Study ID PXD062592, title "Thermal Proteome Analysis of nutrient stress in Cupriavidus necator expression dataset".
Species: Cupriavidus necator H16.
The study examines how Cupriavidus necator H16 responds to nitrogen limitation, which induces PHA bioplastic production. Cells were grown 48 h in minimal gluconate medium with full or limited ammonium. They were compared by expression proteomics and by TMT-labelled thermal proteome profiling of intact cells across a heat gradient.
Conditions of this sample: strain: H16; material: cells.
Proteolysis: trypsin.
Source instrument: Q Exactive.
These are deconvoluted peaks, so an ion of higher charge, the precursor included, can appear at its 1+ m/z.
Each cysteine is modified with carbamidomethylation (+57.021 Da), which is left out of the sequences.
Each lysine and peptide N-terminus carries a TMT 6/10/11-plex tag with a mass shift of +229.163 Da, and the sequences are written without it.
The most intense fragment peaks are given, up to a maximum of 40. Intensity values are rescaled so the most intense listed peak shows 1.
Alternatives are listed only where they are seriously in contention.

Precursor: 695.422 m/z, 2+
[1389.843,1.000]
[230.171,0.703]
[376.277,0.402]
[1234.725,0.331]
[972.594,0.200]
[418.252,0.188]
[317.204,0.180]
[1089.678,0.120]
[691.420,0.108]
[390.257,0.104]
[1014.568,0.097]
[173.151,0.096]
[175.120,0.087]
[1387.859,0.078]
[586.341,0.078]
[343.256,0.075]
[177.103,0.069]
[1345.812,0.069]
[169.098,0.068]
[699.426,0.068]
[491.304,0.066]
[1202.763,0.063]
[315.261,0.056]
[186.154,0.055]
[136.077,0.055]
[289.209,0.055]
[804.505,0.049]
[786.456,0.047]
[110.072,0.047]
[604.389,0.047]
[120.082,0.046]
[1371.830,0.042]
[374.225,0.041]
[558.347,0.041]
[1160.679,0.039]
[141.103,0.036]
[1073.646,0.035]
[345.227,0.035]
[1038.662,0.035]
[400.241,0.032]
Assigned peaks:
y1: 376.277
y2: 491.304
y3: 604.389
y4: 691.420
y5: 804.505
y7: 972.594
y8: 1073.646
b1: 317.204
b2: 418.252
b4: 586.341
b5: 699.426
b6: 786.456
b8: 1014.568
b2-H2O: 400.241
a1: 289.209
a2: 390.257
a4: 558.347
prec: 1389.843
intact tag: 230.171
First choice: STPALSLDK
Est. probability: 99%
Mods: only the fixed ones
Formula: C56[13C]8H110N12[15N]2O19
Theoretical neutral mass: 1388.8281 Da
Share of listed intensity explained: 69%
Bond coverage: 7 of 8
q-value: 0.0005
Species: Cupriavidus necator
Observed mass: 1388.829 Da
Order not fixed by the main ion series: P3-A4